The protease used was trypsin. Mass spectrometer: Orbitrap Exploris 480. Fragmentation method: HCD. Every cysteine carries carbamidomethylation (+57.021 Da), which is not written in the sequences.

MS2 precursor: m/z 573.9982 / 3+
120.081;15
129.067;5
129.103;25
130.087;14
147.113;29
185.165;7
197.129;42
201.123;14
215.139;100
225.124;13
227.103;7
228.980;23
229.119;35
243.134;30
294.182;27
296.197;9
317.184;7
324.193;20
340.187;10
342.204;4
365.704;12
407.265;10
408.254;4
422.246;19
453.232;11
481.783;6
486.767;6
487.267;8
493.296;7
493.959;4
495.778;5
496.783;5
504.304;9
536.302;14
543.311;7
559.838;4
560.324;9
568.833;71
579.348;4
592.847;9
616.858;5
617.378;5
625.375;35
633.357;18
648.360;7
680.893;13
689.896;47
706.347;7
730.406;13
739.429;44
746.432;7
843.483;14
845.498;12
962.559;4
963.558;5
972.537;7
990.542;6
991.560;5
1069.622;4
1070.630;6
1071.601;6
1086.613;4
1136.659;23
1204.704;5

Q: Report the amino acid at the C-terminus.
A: K (lysine).

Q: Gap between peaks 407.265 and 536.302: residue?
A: The gap comes to 129.037. The residue that fits is glutamate (E), residue mass 129.043.

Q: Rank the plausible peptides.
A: ELVELPLRHPELFK, 0.99

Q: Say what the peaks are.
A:
Imm-F	120.081
y1-18	129.103
y1-17	130.087
y1	147.113
int. VE-28	201.123
a2	215.139
b2-18	225.124
int. PE	227.103
int. VE	229.119
b2	243.134
y2	294.182
y5^2	317.184
b3-18	324.193
int. ELP	340.187
b3	342.204
y3	407.265
b4-18	453.232
int. PLRH	504.304
y4	536.302
y9-17^2	560.324
y9^2	568.833
b10^2	592.847
y10-17^2	616.858
y10^2	625.375
y5	633.357
b11-18^2	648.360
y11-18^2	680.893
y11^2	689.896
y12^2	739.429
b9-18	1069.622
y9	1136.659

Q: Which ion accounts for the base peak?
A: m/z 215.139 is labelled a2, which refers to the first 2 residues (EL), charge 1+, minus CO.

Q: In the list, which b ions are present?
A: b2, b3 and b10.